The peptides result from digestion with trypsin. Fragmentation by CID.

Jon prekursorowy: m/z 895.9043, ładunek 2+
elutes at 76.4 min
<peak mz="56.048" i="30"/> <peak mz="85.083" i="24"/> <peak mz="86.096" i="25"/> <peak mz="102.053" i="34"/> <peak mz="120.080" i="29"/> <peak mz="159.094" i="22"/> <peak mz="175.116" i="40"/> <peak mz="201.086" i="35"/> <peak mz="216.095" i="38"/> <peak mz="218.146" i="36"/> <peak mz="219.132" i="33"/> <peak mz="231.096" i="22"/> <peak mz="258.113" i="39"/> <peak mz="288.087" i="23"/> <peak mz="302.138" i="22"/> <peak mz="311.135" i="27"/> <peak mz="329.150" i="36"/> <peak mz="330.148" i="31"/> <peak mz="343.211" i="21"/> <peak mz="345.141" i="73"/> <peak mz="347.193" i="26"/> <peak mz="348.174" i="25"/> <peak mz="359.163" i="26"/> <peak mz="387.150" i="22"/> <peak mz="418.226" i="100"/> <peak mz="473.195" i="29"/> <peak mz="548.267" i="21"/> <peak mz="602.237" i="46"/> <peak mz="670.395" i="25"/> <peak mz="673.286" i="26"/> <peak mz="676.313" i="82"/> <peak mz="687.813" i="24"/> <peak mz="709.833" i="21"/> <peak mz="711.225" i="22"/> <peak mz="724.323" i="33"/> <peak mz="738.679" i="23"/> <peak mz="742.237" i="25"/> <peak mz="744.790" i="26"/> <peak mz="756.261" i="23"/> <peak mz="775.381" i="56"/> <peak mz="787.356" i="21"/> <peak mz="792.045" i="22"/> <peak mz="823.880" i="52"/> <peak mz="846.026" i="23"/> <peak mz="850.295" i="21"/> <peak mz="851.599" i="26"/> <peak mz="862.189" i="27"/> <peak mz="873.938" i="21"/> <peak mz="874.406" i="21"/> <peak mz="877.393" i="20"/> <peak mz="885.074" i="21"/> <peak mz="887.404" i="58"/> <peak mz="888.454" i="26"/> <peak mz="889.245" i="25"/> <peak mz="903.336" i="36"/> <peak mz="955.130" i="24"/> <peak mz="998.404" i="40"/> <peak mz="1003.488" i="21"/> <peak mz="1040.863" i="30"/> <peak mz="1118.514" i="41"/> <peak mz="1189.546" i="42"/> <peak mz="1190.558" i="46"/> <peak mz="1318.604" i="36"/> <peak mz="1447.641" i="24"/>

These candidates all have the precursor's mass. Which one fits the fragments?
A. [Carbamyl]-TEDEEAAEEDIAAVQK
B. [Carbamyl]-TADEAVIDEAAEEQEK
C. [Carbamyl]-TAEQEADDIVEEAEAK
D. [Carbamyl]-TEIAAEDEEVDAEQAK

C, peptide [Carbamyl]-TAEQEADDIVEEAEAK.

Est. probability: 0.85
What each peak is:
y2 218.146
y3 347.193
y4 418.226
y6 676.313
y7 775.381
y8 888.454
y9 1003.488
y10 1118.514
y11 1189.546
y12 1318.604
y15 2+ 823.880
b2 216.095
b3 345.141
b4 473.195
b5 602.237
b6 673.286
b8 903.336
b9-H2O 998.404
parent-NH3 2+ 887.404
int AE 201.086
int EQE 387.150
imm L/I 86.096
y11 isotope 1190.558